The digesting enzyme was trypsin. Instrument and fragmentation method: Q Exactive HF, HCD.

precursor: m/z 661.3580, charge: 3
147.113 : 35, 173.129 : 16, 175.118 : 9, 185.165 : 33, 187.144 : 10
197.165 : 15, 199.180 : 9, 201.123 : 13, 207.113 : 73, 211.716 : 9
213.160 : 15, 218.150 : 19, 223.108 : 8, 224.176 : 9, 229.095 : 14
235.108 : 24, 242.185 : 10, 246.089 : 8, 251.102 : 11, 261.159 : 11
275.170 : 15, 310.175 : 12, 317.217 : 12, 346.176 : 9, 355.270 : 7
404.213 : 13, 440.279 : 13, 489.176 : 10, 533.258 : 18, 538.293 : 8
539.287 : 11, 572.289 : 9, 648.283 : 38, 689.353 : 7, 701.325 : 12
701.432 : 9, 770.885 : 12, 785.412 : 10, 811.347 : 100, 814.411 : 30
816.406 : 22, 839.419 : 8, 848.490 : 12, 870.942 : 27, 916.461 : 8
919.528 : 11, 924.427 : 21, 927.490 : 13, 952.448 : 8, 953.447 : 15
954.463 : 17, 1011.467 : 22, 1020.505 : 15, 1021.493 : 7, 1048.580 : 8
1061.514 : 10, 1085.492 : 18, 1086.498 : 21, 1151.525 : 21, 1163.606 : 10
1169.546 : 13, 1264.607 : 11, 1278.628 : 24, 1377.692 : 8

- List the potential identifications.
  KLLSYVDDEAFIRDVAK
Certainty: 99%

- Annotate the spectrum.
  m/z 147.113: y_1
m/z 201.123: y_2-NH3
m/z 218.150: y_2
m/z 224.176: b_2-H2O
m/z 242.185: b_2
m/z 317.217: y_3
m/z 355.270: b_3
m/z 689.353: y_12 2+
m/z 701.432: y_6
m/z 770.885: y_13 2+
m/z 814.411: y_14 2+
m/z 848.490: y_7
m/z 870.942: y_15 2+
m/z 916.461: b_8-H2O
m/z 919.528: y_8
m/z 927.490: y_16 2+
m/z 1048.580: y_9
m/z 1163.606: y_10
m/z 1264.607: b_11-NH3
m/z 1278.628: y_11
m/z 1377.692: y_12

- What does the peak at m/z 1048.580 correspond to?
  m/z 1048.580, ion y_9, the last 9 residues (EAFIRDVAK), charge 1+.

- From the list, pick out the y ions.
  y1, y2, y3, y6, y7, y8, y9, y10, y11, y12, y13, y14, y15 and y16.

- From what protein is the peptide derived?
  Glycogen phosphorylase, muscle form (Pygm, Q9WUB3), residues 521 to 537; the same sequence is also encoded elsewhere (other genes: 1).

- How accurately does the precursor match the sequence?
  Since the calculated m/z is 661.3580, the error works out to +0.1 ppm.